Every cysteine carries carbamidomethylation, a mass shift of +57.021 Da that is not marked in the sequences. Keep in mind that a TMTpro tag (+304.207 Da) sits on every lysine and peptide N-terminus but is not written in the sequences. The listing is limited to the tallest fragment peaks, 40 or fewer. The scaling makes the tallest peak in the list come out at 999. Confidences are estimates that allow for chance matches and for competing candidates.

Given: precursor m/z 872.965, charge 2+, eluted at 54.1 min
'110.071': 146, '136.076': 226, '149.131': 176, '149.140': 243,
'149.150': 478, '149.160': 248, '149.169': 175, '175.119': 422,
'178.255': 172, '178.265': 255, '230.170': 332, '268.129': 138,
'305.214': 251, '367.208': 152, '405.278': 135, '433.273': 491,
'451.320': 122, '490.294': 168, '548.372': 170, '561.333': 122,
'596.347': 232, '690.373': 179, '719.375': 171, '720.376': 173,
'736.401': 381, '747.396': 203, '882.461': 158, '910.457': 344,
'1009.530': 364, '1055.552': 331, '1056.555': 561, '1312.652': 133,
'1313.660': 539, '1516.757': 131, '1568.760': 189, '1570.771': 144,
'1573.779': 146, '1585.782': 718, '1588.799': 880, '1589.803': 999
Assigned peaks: 175.119: y1, 736.401: y6, 1055.552: y9, 1312.652: y12, 433.273: b1, 490.294: b2, 561.333: b3, 690.373: b4, 747.396: b5, 910.457: b6, 1009.530: b7, 719.375: y6-NH3, 405.278: a1, 882.461: a6, 136.076: Imm-Y, 305.214: intact tag
Ranked matches:
* QGAEGYVPTSYLR | 99%
Modifications: only the fixed ones
Molecular formula: C72[13C]7H122N18[15N]2O24
Calculated mass: 1743.9116 Da
Share of listed intensity explained: 35%
Backbone bonds with an ion: 8 of 12
Protein: Cdc42-interacting protein 4 (Trip10, Q8CJ53)
Protein's organism: Mus musculus

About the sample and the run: Material from Mus musculus was analysed. Peptides were generated by digestion with trypsin. Instrument used: Orbitrap Fusion Lumos. Fragmentation used: HCD.